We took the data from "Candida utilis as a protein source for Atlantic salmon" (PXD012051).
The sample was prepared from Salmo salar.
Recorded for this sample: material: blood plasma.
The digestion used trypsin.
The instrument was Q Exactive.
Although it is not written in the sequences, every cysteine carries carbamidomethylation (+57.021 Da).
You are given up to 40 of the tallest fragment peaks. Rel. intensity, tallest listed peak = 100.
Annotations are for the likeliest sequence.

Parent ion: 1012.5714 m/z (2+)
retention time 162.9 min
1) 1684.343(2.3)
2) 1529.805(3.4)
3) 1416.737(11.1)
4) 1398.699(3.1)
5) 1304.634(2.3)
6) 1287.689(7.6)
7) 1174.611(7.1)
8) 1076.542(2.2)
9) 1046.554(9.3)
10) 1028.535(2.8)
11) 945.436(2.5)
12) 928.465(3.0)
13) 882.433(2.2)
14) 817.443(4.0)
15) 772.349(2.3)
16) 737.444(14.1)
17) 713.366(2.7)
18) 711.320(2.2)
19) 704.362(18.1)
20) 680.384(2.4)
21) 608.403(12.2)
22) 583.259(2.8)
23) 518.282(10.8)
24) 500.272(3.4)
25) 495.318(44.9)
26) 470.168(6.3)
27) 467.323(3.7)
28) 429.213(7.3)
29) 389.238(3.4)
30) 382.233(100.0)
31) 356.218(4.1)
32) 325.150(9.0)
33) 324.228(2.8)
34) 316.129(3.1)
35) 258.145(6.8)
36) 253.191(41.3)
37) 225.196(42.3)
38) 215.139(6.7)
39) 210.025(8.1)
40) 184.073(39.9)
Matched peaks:
- 225.196: a2
- 253.191: b2
- 258.145: y2-H2O
- 316.129: int(WE)
- 356.218: int(LEI)
- 382.233: b3
- 389.238: y3
- 429.213: int(IWE)
- 467.323: a4
- 495.318: b4
- 500.272: y4-H2O
- 518.282: y4
- 608.403: b5
- 704.362: y5
- 737.444: b6
- 817.443: y6
- 1028.535: y8-H2O
- 1046.554: y8
- 1174.611: y9
- 1287.689: y10
- 1416.737: y11
- 1529.805: y12
Top hit: (+26)-ILEIIELQTQIWELEK, 90%
PTMs: an acetaldehyde adduct on the N-terminus
Theoretical neutral mass: 2023.1241 Da
Error: +2.0 ppm
Bond coverage: 11 of 15
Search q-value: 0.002
Species: Salmo salar
Residues the ladder does not order: I1-L2, T9-Q10, L14-K16